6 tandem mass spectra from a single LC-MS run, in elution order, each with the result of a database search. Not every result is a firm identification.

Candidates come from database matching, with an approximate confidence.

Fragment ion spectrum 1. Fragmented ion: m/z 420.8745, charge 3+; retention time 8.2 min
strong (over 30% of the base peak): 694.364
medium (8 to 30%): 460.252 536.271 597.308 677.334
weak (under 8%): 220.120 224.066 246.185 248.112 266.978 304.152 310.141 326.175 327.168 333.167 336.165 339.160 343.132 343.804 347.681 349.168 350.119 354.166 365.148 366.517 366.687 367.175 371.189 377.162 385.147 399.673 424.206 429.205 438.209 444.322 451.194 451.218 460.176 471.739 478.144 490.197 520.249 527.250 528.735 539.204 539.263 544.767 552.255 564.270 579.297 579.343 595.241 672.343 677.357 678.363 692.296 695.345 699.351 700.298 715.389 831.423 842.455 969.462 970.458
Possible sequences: {"TAEQHPHGLDR": "secure"}
Source protein: Fructose-1,6-bisphosphatase (glpX, Q57CM3)
Fragment assignments: 347.681 is y6^2; 460.252 is y4; 520.249 is internal-PHGLD; 544.767 is y9^2; 579.297 is y5-18; 597.308 is y5; 677.334 is y6-17; 694.364 is y6; 831.423 is y7

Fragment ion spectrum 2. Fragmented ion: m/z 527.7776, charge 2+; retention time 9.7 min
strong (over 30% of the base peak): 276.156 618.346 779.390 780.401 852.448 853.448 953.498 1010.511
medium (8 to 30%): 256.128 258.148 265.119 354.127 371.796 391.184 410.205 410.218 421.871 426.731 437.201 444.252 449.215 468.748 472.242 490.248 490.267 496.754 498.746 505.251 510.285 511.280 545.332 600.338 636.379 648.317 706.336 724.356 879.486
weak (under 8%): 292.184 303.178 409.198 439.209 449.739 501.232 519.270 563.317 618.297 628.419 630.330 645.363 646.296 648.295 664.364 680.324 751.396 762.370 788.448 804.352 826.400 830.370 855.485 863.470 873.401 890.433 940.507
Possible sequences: {"TTAYKVDEK": "secure"}
Source protein: Protein-methionine-sulfoxide reductase catalytic subunit MsrP (msrP, Q579K3)
Fragment assignments: 256.128 is b3-18; 258.148 is y2-18; 276.156 is y2; 391.184 is y3; 426.731 is y7^2; 437.201 is b4; 472.242 is y4-18; 490.248 is y4; 519.270 is p-17^2; 600.338 is y5-18; 618.346 is y5; 664.364 is b6; 751.396 is a7; 762.370 is b7-17; 779.390 is b7; 852.448 is y7; 853.448 is y7 iso1; 890.433 is b8-18; 953.498 is y8

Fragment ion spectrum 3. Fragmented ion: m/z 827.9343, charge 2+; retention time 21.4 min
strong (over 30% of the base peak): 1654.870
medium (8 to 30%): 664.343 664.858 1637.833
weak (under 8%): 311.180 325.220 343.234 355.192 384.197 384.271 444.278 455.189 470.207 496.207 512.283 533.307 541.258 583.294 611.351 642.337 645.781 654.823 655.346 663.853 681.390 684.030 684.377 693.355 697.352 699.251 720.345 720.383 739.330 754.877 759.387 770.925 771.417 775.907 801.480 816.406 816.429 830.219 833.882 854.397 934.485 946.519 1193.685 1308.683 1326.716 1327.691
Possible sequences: {"NTLPDAVKGEGETPVK": "probable"}
Source protein: Phenylalanine--tRNA ligase beta subunit (pheT, Q57AD9)
Fragment assignments: 325.220 is y3-18; 343.234 is y3; 444.278 is y4; 541.258 is b5; 655.346 is y13-17^2; 663.853 is y13^2; 693.355 is b7-18; 720.383 is y14^2; 754.877 is b15^2; 759.387 is y7; 770.925 is y15^2; 816.406 is y8; 1308.683 is y13-18; 1326.716 is y13; 1654.870 is p

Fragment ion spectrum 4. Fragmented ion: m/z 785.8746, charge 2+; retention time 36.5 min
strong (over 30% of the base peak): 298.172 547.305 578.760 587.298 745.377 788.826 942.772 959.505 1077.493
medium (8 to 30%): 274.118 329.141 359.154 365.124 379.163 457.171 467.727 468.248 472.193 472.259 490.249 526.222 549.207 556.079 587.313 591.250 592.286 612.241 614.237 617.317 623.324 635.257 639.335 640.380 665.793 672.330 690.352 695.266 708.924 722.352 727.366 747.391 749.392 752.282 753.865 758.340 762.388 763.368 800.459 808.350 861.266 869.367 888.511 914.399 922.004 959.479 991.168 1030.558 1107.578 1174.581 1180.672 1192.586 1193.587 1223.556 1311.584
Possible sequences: {"TDM[Oxidation]TFTIPTGDIDK": "uncertain"}
Fragment assignments: 490.249 is y4; 612.241 is b5; 695.266 is b6-18; 727.366 is y7-18; 745.377 is y7; 753.865 is p-64^2; 808.350 is b7-18; 959.505 is y9

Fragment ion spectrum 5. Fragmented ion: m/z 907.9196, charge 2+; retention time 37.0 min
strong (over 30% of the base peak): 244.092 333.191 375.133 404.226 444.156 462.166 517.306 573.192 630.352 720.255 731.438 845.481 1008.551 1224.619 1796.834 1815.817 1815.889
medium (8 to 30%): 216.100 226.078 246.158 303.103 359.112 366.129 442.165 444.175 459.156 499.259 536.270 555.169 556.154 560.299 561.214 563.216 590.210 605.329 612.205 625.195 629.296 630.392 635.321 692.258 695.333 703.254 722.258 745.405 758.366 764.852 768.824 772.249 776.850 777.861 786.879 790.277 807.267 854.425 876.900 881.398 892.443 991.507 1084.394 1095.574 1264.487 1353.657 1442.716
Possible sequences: {"DQMSEESYNTLLASAR": "secure"}
Source protein: Cyclic beta 1-2 glucan synthetase (BruAb1_0108, Q57FR0)
Fragment assignments: 216.100 is a2; 226.078 is b2-18; 244.092 is b2; 246.158 is y2; 333.191 is y3; 375.133 is b3; 404.226 is y4; 444.156 is b4-18; 462.166 is b4; 517.306 is y5; 573.192 is b5-18; 630.392 is y6; 692.258 is a6; 720.255 is b6; 731.438 is y7; 777.861 is y14-17^2; 807.267 is b7; 845.481 is y8; 991.507 is y9-17; 1008.551 is y9; 1084.394 is b9; 1095.574 is y10; 1224.619 is y11; 1353.657 is y12

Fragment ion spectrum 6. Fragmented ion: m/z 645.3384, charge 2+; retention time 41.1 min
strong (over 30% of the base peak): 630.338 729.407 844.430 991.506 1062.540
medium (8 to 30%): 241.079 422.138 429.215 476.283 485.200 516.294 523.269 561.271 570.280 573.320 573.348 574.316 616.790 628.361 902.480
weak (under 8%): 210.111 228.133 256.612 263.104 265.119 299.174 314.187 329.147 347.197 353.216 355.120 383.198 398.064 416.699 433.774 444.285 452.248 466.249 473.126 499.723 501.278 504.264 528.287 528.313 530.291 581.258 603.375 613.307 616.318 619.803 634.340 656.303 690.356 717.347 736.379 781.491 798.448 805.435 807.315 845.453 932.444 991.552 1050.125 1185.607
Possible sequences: {"NIAFDVGPMGIR": "secure"}
Source protein: 7-alpha-hydroxysteroid dehydrogenase (BruAb1_1604, Q57BQ7)
Fragment assignments: 228.133 is b2; 263.104 is internal-FD; 299.174 is b3; 429.215 is b4-17; 523.269 is y10-17^2; 561.271 is b5; 573.320 is y5; 613.307 is y6-17; 630.338 is y6; 717.347 is b7; 729.407 is y7; 844.430 is y8; 991.506 is y9; 1062.540 is y10

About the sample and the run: Organism of origin: Brucella abortus. Sample details: material: cell lysate; extract: Strep-tag affinity pull-down of MpcA (MagStrep XT beads). Protease used: trypsin. These spectra were measured on timsTOF Pro.